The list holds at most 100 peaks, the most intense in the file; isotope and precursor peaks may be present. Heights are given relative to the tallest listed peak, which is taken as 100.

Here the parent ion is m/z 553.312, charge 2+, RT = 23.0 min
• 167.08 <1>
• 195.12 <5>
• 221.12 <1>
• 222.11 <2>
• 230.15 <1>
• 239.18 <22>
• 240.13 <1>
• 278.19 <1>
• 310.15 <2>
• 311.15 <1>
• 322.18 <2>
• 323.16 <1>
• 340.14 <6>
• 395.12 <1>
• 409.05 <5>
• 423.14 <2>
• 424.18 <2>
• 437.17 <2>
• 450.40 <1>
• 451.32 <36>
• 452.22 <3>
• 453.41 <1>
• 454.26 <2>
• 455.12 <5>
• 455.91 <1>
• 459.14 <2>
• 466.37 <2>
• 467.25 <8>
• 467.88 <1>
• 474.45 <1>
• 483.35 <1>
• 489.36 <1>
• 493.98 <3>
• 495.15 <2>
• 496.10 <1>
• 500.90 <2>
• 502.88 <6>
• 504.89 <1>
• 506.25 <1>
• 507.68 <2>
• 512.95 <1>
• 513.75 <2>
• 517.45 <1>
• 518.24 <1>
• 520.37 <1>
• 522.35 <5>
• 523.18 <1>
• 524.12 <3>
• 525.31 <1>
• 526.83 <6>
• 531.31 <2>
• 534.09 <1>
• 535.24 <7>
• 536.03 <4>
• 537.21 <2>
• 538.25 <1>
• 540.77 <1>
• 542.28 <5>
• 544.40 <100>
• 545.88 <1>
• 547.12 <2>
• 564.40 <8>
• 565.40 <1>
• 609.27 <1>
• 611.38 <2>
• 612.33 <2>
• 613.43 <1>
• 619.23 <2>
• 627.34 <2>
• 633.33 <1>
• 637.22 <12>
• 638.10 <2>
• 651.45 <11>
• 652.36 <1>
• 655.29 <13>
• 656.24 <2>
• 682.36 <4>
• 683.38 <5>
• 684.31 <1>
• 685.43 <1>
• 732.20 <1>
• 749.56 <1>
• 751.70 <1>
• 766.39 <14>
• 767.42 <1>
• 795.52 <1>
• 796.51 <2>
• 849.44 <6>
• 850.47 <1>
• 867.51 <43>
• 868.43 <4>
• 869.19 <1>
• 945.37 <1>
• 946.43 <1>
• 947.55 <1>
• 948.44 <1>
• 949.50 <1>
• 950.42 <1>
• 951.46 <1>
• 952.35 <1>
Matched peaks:
y1+ 451.32
y2+ 564.40
y3+ 651.45
y4+ 766.39
y5+ 867.51
y6++ 502.88
b2+ 239.18
b3+ 340.14
b4+ 455.12
b5+ 542.28
b6+ 655.29
y5-H2O+ 849.44
b5-H2O+ 524.12
b6-H2O+ 637.22
p-H2O++ 544.40
y1+ iso1 452.22
b5-H2O+ iso1 525.31
y2+ iso1 565.40
b6-H2O+ iso1 638.10
y3+ iso1 652.36
b6+ iso1 656.24
y4+ iso1 767.42
y5+ iso1 868.43
Likeliest peptide: THTDSIK(+304.21)
Est. probability: 99%
Competing matches: none
Elemental formula: C41[13C]7H81N11[15N]2O16; Calculated mass: 1104.6100 Da; Matched intensity: 69%; Cleavages seen: 6 of 6; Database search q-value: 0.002; From protein: Eukaryotic translation initiation factor 4E type 2 (EIF4E2, O60573); Position in protein: 216-222; Species: Homo sapiens; Neutral mass: 1104.609 Da; Order not shown by the fragments: none

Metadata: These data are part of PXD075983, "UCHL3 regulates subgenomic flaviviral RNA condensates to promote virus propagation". The biological source of the sample is Homo sapiens. Sample conditions: strain: HEK293; material: streptavidin pulldown of cell lysate; extract: biotinylated proteins (BASU proximity labelling, streptavidin enrichment); mixed conditions: ZIKV sfRNA-BoxB or control RNA motif, Zika virus or mock infection. Proteins were digested with trypsin. Precursors were fragmented using CID; instrument: Q Exactive HF. Fragments were measured at unit resolution, so match them within 0.5 m/z.